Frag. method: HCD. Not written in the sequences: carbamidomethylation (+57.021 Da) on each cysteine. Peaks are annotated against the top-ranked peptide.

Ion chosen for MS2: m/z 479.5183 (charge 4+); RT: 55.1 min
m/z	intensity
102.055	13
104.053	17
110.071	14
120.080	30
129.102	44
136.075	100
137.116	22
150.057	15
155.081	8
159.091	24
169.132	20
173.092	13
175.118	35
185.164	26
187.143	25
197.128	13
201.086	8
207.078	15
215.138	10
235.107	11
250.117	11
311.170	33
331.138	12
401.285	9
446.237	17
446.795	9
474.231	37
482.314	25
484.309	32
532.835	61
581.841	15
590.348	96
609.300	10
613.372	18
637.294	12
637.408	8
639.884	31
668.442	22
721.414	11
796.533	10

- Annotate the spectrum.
  175.12 = y(1) +R, 401.29 = y(3) +LL, 637.41 = y(5) +HV, 446.80 = y(7)++ +VR, 482.31 = y(8)++ +A, 532.84 = y(9)++ +T, 590.35 = y(10)++ +D, 639.88 = y(11)++ +V, 721.41 = y(12)++ +Y, 197.13 = b(2) +PV, 311.17 = b(3) +N, 474.23 = b(4) +Y, 637.29 = b(5) +Y, 581.84 = y(10)-NH3++, 169.13 = a(2), 446.24 = a(4), 609.30 = a(5), 155.08 = int. TA-H2O, 173.09 = int. TA, 110.07 = Imm-H, 136.08 = Imm-Y

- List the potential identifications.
  PVNYYVDTAVRHVLLR
Confidence in the match: secure
Alternatives: -

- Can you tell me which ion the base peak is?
  m/z 136.075 is labelled Imm-Y, which refers to the immonium ion of tyrosine.

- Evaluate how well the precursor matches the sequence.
  Using the theoretical m/z of 479.5192, one obtains an error of -1.8 ppm.